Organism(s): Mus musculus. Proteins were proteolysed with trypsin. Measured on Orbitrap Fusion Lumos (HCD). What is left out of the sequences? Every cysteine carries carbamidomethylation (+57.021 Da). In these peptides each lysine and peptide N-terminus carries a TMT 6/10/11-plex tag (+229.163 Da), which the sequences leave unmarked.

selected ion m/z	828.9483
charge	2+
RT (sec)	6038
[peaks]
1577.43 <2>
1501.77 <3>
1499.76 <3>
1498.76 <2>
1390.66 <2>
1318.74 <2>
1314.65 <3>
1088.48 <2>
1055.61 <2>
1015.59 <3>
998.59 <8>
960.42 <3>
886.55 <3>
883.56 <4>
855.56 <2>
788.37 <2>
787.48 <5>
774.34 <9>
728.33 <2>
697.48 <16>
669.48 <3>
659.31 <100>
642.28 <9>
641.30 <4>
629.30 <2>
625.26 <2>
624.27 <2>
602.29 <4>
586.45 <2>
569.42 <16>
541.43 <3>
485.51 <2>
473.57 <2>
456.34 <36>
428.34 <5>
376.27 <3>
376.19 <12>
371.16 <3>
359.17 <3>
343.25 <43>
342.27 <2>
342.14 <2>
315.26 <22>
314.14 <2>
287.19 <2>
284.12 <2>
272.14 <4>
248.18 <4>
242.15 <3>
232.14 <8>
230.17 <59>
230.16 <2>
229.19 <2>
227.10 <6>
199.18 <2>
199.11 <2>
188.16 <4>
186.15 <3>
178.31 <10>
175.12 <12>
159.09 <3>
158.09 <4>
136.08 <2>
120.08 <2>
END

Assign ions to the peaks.
158.09 -> y1-NH3 | 159.09 -> imm W | 175.12 -> y1 | 199.11 -> int. PE-CO | 227.10 -> int. PE | 230.17 -> whole tag | 242.15 -> int. IQ | 272.14 -> y2-NH3 | 284.12 -> int. GPE | 314.14 -> int. PES | 315.26 -> a1 | 343.25 -> b1 | 359.17 -> y3-NH3 | 371.16 -> int. GPES | 376.19 -> y3 | 428.34 -> a2 | 456.34 -> b2 | 541.43 -> a3 | 569.42 -> b3 | 602.29 -> y5 | 641.30 -> y6-H2O | 642.28 -> y6-NH3 | 659.31 -> y6 | 669.48 -> a4 | 697.48 -> b4 | 774.34 -> y7 | 855.56 -> a5 | 883.56 -> b5 | 960.42 -> y8 | 998.59 -> b6 | 1055.61 -> b7 | 1088.48 -> y9 | 1314.65 -> y11

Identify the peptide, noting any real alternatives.
LIIQWN(deam)GPESNR, very high, 99%